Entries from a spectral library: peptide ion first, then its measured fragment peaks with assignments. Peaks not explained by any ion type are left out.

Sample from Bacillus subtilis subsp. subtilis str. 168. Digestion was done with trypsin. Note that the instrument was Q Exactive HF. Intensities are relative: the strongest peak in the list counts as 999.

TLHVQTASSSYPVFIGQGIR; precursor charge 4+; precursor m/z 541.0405
101.071 78 imm Q
110.072 275 imm H
120.081 999 imm F
136.076 981 imm Y
175.119 172 y1
186.087 70 int. GQ
187.144 63 a2
197.128 197 b2-H2O
215.139 79 b2
322.197 64 y6^2+
331.684 72 b6-H2O^2+
344.197 67 int. PVF
345.224 166 y3
352.198 62 b3
367.203 81 b7-H2O^2+
473.283 101 y4
493.793 77 y9^2+
530.305 955 y5
579.284 81 b11-H2O^2+
579.326 70 b5
643.389 326 y6
680.373 99 b6
790.457 496 y7
986.579 140 y9
994.495 120 b10-H2O
1012.505 78 b10
1157.561 87 b11-H2O
1175.570 68 b11
Estimated confidence: 0.99

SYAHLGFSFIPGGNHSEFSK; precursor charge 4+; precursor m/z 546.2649
110.072 172 imm H
120.081 362 imm F
127.087 25 int. PG-CO
129.102 178 y1-H2O
130.086 63 y1-NH3
136.076 135 imm Y
147.113 96 y1
155.081 40 int. PG
207.113 52 int. YA-CO
209.103 31 int. AH
223.108 106 a2
234.145 68 y2
235.108 29 int. YA
251.150 35 int. HL
353.833 238 y10^3+
381.212 37 y3
459.199 55 b4
481.720 43 y9^2+
505.740 28 b9^2+
521.243 43 y10-H2O^2+
521.735 27 y10-NH3^2+
530.246 999 y10^2+
597.288 36 y5
644.651 25 y18^3+
644.985 36 y18^3+ isotope
776.373 44 b7
845.393 60 b8-H2O
863.404 58 b8
992.461 59 b9-H2O
993.464 65 b9-H2O isotope
1010.471 84 b9
1059.486 34 y10
Estimated confidence: 0.98

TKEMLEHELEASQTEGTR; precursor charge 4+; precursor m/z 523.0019
101.071 335 imm Q
102.055 210 imm E
110.072 514 imm H
158.092 143 y1-NH3
175.119 508 y1
230.150 290 b2
276.166 116 y2
314.171 367 int. LEA
333.188 999 y3
381.175 124 y7-NH3^2+
462.230 767 y4
499.734 182 b8^2+
518.499 822 prec-H2O^4+
518.750 769 prec-NH3^4+
563.279 916 y5
656.318 301 b11^2+
690.827 174 b12-H2O^2+
691.331 188 y6
699.831 227 b12^2+
Estimated confidence: 0.99

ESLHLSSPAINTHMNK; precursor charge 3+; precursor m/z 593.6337
102.055 157 a1
110.072 780 imm H
129.102 999 y1-H2O
130.086 239 y1-NH3
147.113 381 y1
261.156 165 y2
372.676 100 y6^2+
392.196 107 y3
426.217 167 b8^2+
429.218 139 y7^2+
449.214 132 b4-H2O
467.225 161 b4
513.264 305 y9^2+
529.255 209 y4
580.310 215 b5
587.629 892 prec-H2O^3+
630.303 171 y5
725.366 196 y13^2+
727.319 107 y6-NH3
736.363 339 b7-H2O
744.346 484 y6
754.374 249 b7
857.429 154 y7
904.452 149 b9-H2O
922.463 363 b9
928.466 110 y8
Estimated confidence: 0.99